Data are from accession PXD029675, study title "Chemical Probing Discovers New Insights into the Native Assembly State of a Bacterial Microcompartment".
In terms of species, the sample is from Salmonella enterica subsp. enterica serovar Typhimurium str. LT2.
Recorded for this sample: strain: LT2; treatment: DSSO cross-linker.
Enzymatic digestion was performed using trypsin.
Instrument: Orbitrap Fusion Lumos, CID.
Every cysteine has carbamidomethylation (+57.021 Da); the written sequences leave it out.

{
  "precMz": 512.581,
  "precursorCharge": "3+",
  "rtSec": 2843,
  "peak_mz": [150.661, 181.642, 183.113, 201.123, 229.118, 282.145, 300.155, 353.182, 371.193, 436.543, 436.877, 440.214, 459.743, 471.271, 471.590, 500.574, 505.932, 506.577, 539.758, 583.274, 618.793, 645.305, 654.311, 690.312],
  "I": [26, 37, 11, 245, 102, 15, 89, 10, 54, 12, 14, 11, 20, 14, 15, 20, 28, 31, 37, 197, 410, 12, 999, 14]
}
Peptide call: DLAASCPDRDLFR 90%
Modified residues: only the fixed ones
Monoisotopic mass: 1534.7198 Da
Cleavages seen: 5 of 12
Precursor neutral mass: 1534.721 Da
Fragment matches: {"201.123": "a2+", "229.118": "b2+", "282.145": "b3-H2O+", "300.155": "b3+", "353.182": "b4-H2O+", "371.193": "b4+", "436.543": "y11+++", "436.877": "y11+++ M+1", "440.214": "b5-H2O+", "459.743": "y7++", "506.577": "prec-H2O+++", "539.758": "y8++", "583.274": "y9++", "618.793": "y10++", "645.305": "y11-H2O++", "654.311": "y11++"}